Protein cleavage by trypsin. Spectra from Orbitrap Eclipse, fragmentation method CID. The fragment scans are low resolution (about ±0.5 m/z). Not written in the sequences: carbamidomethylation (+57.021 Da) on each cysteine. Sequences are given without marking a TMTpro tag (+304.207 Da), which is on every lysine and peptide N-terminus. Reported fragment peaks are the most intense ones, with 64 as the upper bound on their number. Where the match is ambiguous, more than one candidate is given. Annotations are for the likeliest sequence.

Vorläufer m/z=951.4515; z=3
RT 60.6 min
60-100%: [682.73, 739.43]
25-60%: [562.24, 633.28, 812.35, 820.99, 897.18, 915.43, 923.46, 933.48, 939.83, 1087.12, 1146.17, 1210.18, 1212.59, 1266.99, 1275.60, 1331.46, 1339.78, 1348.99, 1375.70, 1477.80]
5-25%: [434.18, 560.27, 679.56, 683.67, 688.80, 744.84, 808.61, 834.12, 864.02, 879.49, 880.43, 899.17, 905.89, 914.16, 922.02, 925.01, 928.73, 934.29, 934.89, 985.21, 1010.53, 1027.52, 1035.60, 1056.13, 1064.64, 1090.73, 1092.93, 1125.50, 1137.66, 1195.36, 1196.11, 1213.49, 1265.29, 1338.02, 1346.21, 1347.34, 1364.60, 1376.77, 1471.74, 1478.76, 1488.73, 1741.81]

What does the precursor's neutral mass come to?
From (m/z − 1.00728) × 3 we get 2851.333 Da.

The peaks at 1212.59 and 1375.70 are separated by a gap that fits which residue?
The distance between the peaks is 163.11, which fits the residue mass of tyrosine (Y), 163.06.

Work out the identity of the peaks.
mz,ion
739.43,b11++
1275.60,b20++
1212.59,y10
1146.17,b18++
1375.70,y11
820.99,b12++
1210.18,b19++
1477.80,b11
562.24,y4
1339.78,b21++
1010.53,y8
1064.64,b17++
1213.49,y10 isotope
1125.50,y9
1137.66,b8
434.18,y3
744.84,y12++
679.56,y11-H2O++
879.49,y7-NH3
1488.73,y12
808.61,b5
1376.77,y11 isotope
1478.76,b11 isotope
1471.74,y12-NH3
922.02,b14++

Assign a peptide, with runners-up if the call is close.
TSSDLNSQQVLYSDNNGYQMQR (confidence 0.99)

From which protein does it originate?
Epididymis-specific alpha-mannosidase (Man2b2, O54782), residues 729 to 750.

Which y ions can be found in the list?
y3, y4, y8, y9, y10, y11 and y12.

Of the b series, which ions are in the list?
b5, b8, b11, b12, b14, b17, b18, b19, b20 and b21.

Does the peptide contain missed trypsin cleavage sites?
There are none.